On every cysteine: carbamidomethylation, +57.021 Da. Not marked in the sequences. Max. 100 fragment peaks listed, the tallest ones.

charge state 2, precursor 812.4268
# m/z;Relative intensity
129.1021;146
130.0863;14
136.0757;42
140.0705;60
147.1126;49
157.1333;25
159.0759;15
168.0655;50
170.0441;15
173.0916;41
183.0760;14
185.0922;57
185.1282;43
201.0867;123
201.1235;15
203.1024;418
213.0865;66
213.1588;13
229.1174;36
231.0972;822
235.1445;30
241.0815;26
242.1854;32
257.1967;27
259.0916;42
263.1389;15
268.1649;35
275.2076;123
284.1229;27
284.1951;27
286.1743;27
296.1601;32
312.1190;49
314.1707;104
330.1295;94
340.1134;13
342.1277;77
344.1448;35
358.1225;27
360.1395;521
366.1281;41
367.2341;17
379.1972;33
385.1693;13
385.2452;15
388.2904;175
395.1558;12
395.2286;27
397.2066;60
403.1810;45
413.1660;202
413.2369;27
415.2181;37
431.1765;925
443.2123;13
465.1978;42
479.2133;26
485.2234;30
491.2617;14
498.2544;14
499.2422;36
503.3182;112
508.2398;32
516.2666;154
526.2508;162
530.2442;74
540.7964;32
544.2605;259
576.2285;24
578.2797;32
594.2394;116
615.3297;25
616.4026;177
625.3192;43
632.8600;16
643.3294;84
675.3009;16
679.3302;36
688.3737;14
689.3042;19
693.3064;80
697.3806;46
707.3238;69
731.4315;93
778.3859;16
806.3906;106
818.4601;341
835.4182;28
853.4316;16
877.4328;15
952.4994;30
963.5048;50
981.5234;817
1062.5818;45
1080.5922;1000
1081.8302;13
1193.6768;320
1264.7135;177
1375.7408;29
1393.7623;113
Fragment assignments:
147.1126  y1
275.2076  y2
388.2904  y3
503.3182  y4
616.4026  y5
731.4315  y6
818.4601  y7
981.5234  y8
491.2617  y8^2
1080.5922  y9
540.7964  y9^2
1193.6768  y10
1264.7135  y11
632.8600  y11^2
1393.7623  y12
697.3806  y12^2
231.0972  b2
360.1395  b3
431.1765  b4
544.2605  b5
643.3294  b6
806.3906  b7
129.1021  y1-H2O
130.0863  y1-NH3
257.1967  y2-H2O
963.5048  y8-H2O
1062.5818  y9-H2O
1375.7408  y12-H2O
688.3737  y12-H2O^2
213.0865  b2-H2O
342.1277  b3-H2O
413.1660  b4-H2O
526.2508  b5-H2O
625.3192  b6-H2O
203.1024  a2
403.1810  a4
516.2666  a5
615.3297  a6
157.1333  int(AI-CO)
173.0916  int(EA-CO)
183.0760  int(EA-H2O)
185.1282  int(AI)
201.0867  int(EA)
201.1235  int(DI-CO)
213.1588  int(IV)
229.1174  int(DI)
235.1445  int(VY-CO)
241.0815  int(EE-H2O)
242.1854  int(LK)
259.0916  int(EE)
263.1389  int(VY)
284.1951  int(AIV)
296.1601  int(EAI-H2O)
312.1190  int(EEA-H2O)
314.1707  int(EAI)
330.1295  int(EEA)
344.1448  int(DID)
366.1281  int(YSD)
413.2369  int(EAIV)
443.2123  int(EEAI)
465.1978  int(VYSD)
479.2133  int(YSDI)
136.0757  imm(Y)
What it could be:
1. TEEAIVYSDIDLKK	secure
Modifications: none; Monoisotopic mass: 1622.8403 Da; Explained intensity: 88%; Bonds covered: 12 of 13; Species: Homo sapiens; Precursor neutral mass: 1622.839 Da; Order not fixed by the main ion series: T1-E2

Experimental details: Biological source: Homo sapiens. Ion dissociation was performed by HCD.